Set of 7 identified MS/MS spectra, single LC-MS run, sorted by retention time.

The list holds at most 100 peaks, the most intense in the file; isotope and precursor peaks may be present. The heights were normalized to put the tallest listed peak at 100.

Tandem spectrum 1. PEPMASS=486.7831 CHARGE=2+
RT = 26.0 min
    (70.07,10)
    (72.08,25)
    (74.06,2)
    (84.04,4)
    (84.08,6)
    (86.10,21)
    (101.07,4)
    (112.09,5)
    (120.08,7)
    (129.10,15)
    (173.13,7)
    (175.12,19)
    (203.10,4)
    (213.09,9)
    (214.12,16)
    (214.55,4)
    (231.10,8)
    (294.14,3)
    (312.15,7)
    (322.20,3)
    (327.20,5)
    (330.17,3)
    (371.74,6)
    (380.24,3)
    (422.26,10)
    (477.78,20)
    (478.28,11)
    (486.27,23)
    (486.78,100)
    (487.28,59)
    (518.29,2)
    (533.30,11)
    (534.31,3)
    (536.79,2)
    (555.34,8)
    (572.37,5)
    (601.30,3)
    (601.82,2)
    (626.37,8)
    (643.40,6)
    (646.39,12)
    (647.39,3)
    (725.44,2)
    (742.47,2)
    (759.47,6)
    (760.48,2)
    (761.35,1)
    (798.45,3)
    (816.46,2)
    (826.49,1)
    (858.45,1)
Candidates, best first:
1. ETVAGALRR (0.99)
Precursor mass error: +0.4 ppm | Protein: CD2 antigen cytoplasmic tail-binding protein 2 (Cd2bp2, Q9CWK3) | Order not shown by the fragments: G5-R8
Peak annotations:
m/z 72.08: imm(V)
m/z 74.06: imm(T)
m/z 84.04: imm(E-H2O)
m/z 86.10: imm(L/I)
m/z 112.09: imm(R-NH3)
m/z 175.12: y1
m/z 203.10: a2
m/z 213.09: b2-H2O
m/z 231.10: b2
m/z 312.15: b3-H2O
m/z 322.20: y6++
m/z 330.17: b3
m/z 371.74: y7++
m/z 422.26: y8++
m/z 477.78: prec-H2O++
m/z 478.28: prec-H2O++ M+1
m/z 486.78: prec++
m/z 487.28: prec++ M+1
m/z 555.34: y5-NH3
m/z 572.37: y5
m/z 626.37: y6-NH3
m/z 643.40: y6
m/z 725.44: y7-NH3
m/z 742.47: y7
m/z 798.45: b8
m/z 826.49: y8-NH3

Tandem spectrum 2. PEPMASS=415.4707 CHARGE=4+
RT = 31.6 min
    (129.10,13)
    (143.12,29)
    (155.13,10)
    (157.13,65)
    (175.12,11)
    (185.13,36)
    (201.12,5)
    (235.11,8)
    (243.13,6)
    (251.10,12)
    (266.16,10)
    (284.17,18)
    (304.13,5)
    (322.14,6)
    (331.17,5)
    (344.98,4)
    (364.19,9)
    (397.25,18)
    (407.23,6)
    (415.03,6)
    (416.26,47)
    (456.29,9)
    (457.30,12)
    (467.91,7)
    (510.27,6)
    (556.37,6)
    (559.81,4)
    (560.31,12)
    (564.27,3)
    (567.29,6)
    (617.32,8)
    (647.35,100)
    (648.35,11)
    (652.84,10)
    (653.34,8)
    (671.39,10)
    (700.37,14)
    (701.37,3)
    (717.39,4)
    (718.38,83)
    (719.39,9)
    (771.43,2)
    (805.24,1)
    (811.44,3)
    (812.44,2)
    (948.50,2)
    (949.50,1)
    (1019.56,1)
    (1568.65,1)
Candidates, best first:
1. GLSPADVAHEHLKER (0.90)
Precursor mass error: +0.0 ppm | Protein: Zinc finger protein GLI2 (Gli2, Q0VGT2) | Order not shown by the fragments: G1-S3, E10-E14
Peak annotations:
m/z 143.12: a2
m/z 175.12: y1
m/z 467.91: y12+++
m/z 510.27: y8++
m/z 559.81: y9++
m/z 617.32: y10++
m/z 652.84: y11++
m/z 653.34: y11++ M+1
m/z 811.44: y6
m/z 812.44: y6 M+1
m/z 948.50: y7
m/z 949.50: y7 M+1

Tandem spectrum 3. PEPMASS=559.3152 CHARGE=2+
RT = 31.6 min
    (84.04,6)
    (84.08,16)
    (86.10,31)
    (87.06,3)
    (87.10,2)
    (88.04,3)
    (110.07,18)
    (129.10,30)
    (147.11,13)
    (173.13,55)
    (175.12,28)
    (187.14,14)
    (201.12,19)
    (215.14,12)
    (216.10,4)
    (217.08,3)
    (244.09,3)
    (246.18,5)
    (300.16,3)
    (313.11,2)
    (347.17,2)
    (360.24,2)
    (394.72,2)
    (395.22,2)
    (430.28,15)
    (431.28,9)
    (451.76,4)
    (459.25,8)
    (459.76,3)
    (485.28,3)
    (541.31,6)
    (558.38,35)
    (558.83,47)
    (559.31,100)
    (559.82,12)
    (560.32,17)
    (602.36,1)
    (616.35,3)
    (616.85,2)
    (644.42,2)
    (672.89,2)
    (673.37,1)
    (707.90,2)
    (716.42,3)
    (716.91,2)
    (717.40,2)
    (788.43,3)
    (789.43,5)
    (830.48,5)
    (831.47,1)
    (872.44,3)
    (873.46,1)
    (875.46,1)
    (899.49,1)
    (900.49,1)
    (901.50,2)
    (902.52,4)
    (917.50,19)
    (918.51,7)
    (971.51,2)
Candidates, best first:
1. SLSGELREVK (0.99)
Precursor mass error: +1.8 ppm | Protein: Cell division cycle and apoptosis regulator protein 1 (Ccar1, Q8CH18) | Order not shown by the fragments: S1-L2, G4-E5, L6-E8
Peak annotations:
m/z 84.04: imm(E-H2O)
m/z 84.08: imm(K-NH3)
m/z 86.10: imm(L/I)
m/z 87.10: imm(L/I) M+1
m/z 129.10: y1-H2O
m/z 147.11: y1
m/z 173.13: a2
m/z 201.12: b2
m/z 246.18: y2
m/z 459.25: y8++
m/z 459.76: y8++ M+1
m/z 644.42: y5
m/z 830.48: y7
m/z 831.47: y7 M+1
m/z 872.44: b8
m/z 899.49: y8-H2O
m/z 900.49: y8-NH3
m/z 917.50: y8
m/z 918.51: y8 M+1
m/z 971.51: b9

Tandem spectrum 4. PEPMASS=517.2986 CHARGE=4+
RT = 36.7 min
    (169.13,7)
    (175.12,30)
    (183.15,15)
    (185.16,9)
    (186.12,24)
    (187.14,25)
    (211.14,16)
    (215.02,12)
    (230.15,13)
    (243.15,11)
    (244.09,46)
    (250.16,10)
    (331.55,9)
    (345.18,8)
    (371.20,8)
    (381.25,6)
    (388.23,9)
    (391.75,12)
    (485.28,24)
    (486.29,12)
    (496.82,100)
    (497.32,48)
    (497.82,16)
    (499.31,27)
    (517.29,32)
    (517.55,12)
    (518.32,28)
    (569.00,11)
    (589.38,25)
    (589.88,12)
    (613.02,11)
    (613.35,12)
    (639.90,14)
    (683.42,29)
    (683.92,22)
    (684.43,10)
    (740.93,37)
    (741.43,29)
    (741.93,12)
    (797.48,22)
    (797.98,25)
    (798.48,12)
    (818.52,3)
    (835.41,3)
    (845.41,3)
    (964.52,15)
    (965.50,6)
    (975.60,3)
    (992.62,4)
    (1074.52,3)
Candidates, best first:
1. TKDQLDSTGKPLVALPARR (0.99)
Precursor mass error: +0.4 ppm | Protein: Transcription termination factor 2 (Ttf2, Q5NC05) | Order not shown by the fragments: T1-K2, D6-S7, G9-K10, P11-L12, A14-L15, P16-R18
Peak annotations:
m/z 175.12: y1
m/z 183.15: int PL-CO
m/z 186.12: int GK
m/z 211.14: int PL
m/z 230.15: b2
m/z 244.09: int DQ
m/z 250.16: y4++
m/z 331.55: y9+++
m/z 345.18: b3
m/z 381.25: int PLVA
m/z 391.75: y7++
m/z 496.82: y9++
m/z 497.32: y9++ M+1
m/z 497.82: y9++ M+2
m/z 499.31: y4
m/z 589.38: y11++
m/z 589.88: y11++ M+1
m/z 613.02: y17+++
m/z 613.35: y17+++ M+1
m/z 639.90: y12++
m/z 683.42: y6
m/z 684.43: y6 M+1
m/z 740.93: y14++
m/z 741.43: y14++ M+1
m/z 741.93: y14++ M+2
m/z 797.48: y15++
m/z 797.98: y15++ M+1
m/z 798.48: y15++ M+2
m/z 975.60: y9-NH3
m/z 992.62: y9

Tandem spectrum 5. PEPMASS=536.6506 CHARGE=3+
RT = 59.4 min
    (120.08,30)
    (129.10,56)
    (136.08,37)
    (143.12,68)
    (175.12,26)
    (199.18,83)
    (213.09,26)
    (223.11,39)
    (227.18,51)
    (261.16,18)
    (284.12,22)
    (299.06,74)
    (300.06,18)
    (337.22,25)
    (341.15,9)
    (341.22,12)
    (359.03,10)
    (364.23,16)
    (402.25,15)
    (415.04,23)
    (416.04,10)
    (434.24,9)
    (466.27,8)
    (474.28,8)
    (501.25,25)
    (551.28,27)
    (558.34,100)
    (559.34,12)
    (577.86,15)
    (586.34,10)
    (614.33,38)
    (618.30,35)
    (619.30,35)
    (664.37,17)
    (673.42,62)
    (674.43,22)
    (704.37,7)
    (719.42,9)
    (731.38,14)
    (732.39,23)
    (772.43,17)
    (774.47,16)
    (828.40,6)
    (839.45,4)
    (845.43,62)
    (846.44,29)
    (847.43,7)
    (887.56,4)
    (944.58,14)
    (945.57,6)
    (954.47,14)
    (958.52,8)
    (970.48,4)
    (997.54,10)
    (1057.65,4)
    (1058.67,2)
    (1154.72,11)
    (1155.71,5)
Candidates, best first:
1. GLPDAPLGLTPSLTKK (0.90)
Precursor mass error: +0.3 ppm | Protein: Protein Wiz (Wiz, O88286) | Order not shown by the fragments: G1-L2, P3-A5, P11-K16
Peak annotations:
m/z 129.10: y1-H2O
m/z 143.12: a2
m/z 284.12: int PDA
m/z 337.22: y6++
m/z 551.28: b6
m/z 577.86: y11++
m/z 664.37: b7
m/z 673.42: y6
m/z 674.43: y6 M+1
m/z 719.42: y14++
m/z 774.47: y7
m/z 887.56: y8
m/z 944.58: y9
m/z 1057.65: y10
m/z 1154.72: y11
m/z 1155.71: y11 M+1

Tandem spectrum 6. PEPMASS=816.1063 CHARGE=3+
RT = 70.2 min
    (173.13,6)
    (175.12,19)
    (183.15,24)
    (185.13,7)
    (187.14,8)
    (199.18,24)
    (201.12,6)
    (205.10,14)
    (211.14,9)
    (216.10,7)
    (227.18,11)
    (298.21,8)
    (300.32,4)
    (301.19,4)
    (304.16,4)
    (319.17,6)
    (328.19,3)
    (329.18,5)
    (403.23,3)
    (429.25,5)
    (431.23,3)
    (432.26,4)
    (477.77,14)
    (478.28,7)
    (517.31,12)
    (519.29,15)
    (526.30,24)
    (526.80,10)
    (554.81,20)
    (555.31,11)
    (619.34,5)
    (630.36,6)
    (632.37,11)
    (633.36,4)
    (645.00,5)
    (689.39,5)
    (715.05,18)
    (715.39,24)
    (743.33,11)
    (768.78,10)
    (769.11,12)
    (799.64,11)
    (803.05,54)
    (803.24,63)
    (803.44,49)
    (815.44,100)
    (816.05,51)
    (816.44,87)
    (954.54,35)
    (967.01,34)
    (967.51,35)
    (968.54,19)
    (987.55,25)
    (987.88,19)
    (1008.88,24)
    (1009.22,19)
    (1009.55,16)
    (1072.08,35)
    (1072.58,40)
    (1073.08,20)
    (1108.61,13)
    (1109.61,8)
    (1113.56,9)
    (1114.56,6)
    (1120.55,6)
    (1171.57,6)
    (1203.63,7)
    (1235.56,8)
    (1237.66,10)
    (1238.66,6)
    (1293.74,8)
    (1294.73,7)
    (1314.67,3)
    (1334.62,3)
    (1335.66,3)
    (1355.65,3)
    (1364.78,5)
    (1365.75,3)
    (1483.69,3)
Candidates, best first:
1. FGVPLGYGGPHAAFFAVKENLVR (0.90)
Precursor mass error: +0.5 ppm | Protein: Glycine dehydrogenase (decarboxylating), mitochondrial (Gldc, Q91W43) | Order not shown by the fragments: F1-G2, P4-L5, G6-H11, A13-K18, E19-V22
Peak annotations:
m/z 175.12: y1
m/z 205.10: b2
m/z 304.16: b3
m/z 630.36: y5
m/z 715.05: y20+++
m/z 715.39: y20+++ M+1
m/z 967.01: y18++
m/z 967.51: y18++ M+1
m/z 1072.08: y20++
m/z 1072.58: y20++ M+1
m/z 1073.08: y20++ M+2
m/z 1293.74: y11
m/z 1364.78: y12

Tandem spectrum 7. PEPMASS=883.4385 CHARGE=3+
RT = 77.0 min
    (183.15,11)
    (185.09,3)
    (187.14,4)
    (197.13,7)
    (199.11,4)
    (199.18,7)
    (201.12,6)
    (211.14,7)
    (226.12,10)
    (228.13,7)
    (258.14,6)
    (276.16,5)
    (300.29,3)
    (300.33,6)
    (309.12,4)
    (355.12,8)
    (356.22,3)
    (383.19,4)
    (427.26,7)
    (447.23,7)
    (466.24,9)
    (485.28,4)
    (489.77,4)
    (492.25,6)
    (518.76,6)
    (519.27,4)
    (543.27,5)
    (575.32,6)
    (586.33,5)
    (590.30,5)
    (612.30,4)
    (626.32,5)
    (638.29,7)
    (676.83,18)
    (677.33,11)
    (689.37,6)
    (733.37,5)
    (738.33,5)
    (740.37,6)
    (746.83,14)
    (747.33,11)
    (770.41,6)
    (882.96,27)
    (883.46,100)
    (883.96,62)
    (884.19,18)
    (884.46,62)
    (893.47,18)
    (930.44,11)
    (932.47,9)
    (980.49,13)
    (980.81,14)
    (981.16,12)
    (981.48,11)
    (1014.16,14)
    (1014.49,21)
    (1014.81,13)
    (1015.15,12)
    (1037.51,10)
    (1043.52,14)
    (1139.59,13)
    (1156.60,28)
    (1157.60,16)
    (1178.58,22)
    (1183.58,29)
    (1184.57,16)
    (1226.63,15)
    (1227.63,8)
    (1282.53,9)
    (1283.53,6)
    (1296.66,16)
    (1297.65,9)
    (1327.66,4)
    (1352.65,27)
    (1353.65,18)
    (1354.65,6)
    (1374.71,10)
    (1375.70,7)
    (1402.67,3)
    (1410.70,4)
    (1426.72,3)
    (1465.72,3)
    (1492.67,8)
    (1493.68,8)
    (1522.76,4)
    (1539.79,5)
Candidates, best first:
1. AREWPLETAELPEGHLEDWLEK (0.90)
Precursor mass error: +0.7 ppm | Protein: Zinc finger matrin-type protein 5 (Zmat5, Q9CQR5) | Order not shown by the fragments: A1-W4, P5-T8, A9-E10, P12-E13, G14-H15, L16-D18, W19-L20, E21-K22
Peak annotations:
m/z 258.14: y2-H2O
m/z 276.16: y2
m/z 492.25: b8++
m/z 518.76: b9-H2O++
m/z 519.27: b9-H2O++ M+1
m/z 543.27: b4
m/z 575.32: y4
m/z 676.83: y11++
m/z 677.33: y11++ M+1
m/z 733.37: y12++
m/z 932.47: y7
m/z 1037.51: b18++
m/z 1178.58: b20-NH3++
m/z 1183.58: b10
m/z 1184.57: b10 M+1
m/z 1296.66: b11
m/z 1352.65: y11
m/z 1353.65: y11 M+1
m/z 1354.65: y11 M+2
m/z 1465.72: y12
m/z 1522.76: b13

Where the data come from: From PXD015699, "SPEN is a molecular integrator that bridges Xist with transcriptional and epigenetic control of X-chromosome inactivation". The sample is from Mus musculus. Experimental condition: material: nuclear extract; extract: GFP-trap immunoprecipitate. Digestion enzyme: trypsin. Instrument: Q Exactive HF-X, HCD.